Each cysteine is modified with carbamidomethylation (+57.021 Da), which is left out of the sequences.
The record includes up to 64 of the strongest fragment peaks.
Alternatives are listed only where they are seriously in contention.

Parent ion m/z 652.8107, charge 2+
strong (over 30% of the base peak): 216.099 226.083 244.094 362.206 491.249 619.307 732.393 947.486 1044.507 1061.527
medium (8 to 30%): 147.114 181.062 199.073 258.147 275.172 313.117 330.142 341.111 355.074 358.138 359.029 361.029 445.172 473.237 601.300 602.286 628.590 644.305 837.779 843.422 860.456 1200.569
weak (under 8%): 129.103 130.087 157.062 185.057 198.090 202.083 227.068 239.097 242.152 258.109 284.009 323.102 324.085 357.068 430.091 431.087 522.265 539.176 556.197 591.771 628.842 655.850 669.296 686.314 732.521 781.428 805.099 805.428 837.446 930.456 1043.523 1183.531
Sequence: NENSQLQESQK, 0.99
Formula: C51H85N17O23
Theoretical neutral mass: 1303.6004 Da
Mass error: +4.9 ppm
Bonds covered: 9 of 10
Precursor neutral mass: 1303.607 Da
Stretches of unproven order: N1-E2
Peaks accounted for: y1-H2O at 129.103, y1-NH3 at 130.087, y1 at 147.114, int. NS at 202.083, a2 at 216.099, b2-H2O at 226.083, b2-NH3 at 227.068, int. QL at 242.152, b2 at 244.094, int. QE at 258.109, y2-NH3 at 258.147, y2 at 275.172, a3 at 330.142, b3-NH3 at 341.111, b3 at 358.138, y3 at 362.206, b4 at 445.172, y4-H2O at 473.237, y4 at 491.249, y9-H2O^2 at 522.265, b5-NH3 at 556.197, y5-H2O at 601.300, y5-NH3 at 602.286, y5 at 619.307, precursor-NH3^2 at 644.305, b6-NH3 at 669.296, b6 at 686.314, y6 at 732.393, y7-NH3 at 843.422, y7 at 860.456, y8-NH3 at 930.456, y8 at 947.486, y9-H2O at 1043.523, y9-NH3 at 1044.507, y9 at 1061.527

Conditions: The origin of the sample is Homo sapiens. Note that fragmentation was by HCD.